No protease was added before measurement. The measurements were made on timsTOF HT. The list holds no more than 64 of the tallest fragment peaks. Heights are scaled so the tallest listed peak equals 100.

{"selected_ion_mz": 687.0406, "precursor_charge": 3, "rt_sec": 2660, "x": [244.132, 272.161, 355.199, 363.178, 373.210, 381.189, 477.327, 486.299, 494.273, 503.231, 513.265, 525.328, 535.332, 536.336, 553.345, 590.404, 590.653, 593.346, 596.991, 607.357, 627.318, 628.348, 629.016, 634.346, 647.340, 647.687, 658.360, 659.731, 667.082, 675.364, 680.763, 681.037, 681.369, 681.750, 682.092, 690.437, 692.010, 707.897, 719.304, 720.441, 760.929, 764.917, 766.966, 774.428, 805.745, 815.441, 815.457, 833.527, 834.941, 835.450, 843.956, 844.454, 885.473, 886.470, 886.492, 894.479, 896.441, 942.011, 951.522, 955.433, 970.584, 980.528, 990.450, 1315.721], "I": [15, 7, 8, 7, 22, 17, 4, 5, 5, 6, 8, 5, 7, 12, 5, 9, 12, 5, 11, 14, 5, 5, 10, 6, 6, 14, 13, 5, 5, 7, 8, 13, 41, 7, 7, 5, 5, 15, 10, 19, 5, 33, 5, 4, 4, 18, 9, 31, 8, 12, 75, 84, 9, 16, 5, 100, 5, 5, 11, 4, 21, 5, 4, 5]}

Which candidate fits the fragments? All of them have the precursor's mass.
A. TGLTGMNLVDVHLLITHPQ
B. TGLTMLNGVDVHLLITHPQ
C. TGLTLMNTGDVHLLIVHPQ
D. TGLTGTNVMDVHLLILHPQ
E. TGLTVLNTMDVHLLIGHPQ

D: TGLTGTNVMDVHLLILHPQ. Tally of matched b and y ions: 7 for A, 6 for B, 8 for C, 18 for D and 6 for E.

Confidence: almost certain, 99%
What each peak is:
mz,ion
244.13,y2
272.16,b3
355.20,b4-H2O
363.18,y3-H2O
373.21,b4
381.19,y3
494.27,y4
513.27,b6-H2O
535.33,y9 2+
607.36,y5
634.35,y17 3+
658.36,y11 2+
681.04,precursor-H2O 3+
681.37,precursor-NH3 3+
707.90,y12 2+
720.44,y6
764.92,y13 2+
815.44,y14 2+
833.53,y7
835.45,y15-NH3 2+
843.96,y15 2+
844.45,y15 2+ isotope
885.47,y16-H2O 2+
894.48,y16 2+
942.01,y17-H2O 2+
970.58,y8
990.45,b10
1315.72,y11